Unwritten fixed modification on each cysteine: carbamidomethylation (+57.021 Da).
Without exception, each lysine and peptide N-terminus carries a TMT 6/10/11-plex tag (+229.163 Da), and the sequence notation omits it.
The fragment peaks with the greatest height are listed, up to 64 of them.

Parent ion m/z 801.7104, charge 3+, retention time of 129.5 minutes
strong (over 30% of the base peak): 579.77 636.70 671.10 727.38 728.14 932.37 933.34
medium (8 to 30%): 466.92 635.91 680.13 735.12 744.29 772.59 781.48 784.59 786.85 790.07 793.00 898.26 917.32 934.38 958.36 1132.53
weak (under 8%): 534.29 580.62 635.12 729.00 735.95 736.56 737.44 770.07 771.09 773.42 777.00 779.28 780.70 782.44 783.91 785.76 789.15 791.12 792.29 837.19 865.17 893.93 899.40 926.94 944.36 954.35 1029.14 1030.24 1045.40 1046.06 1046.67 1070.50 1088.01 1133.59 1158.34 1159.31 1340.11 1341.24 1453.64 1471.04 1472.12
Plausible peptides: {"AQS[Phospho]AACMEISLPVTTEETR": 0.80, "none of these": 0.20}
Precursor neutral mass: 2402.109 Da
Annotation: 466.92 -> y8^2+ | 534.29 -> y4 | 579.77 -> b8^2+ | 635.12 -> y5 | 636.70 -> b9^2+ | 671.10 -> b10-18^2+ | 680.13 -> b10^2+ | 727.38 -> b11-18^2+ | 744.29 -> y13-18^2+ | 784.59 -> b12^2+ | 898.26 -> b6 | 899.40 -> b6 13C | 932.37 -> y8 | 933.34 -> y8 13C | 1045.40 -> y9 | 1132.53 -> y10 | 1133.59 -> y10 13C | 1158.34 -> b8 | 1159.31 -> b8 13C | 1453.64 -> b11-18

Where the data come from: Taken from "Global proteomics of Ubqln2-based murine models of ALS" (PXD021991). Organisms in this study: Homo sapiens and Mus musculus. Sample conditions: material: hippocampus; tmt channels: Ubqln2 knockout and wild type littermates mixed; method: TMT10-plex SPS-MS3, Orbitrap Fusion; fraction: 7. Digestion enzyme: trypsin. Fragmented using CID. MS2 resolution: low (0.5 m/z tolerance).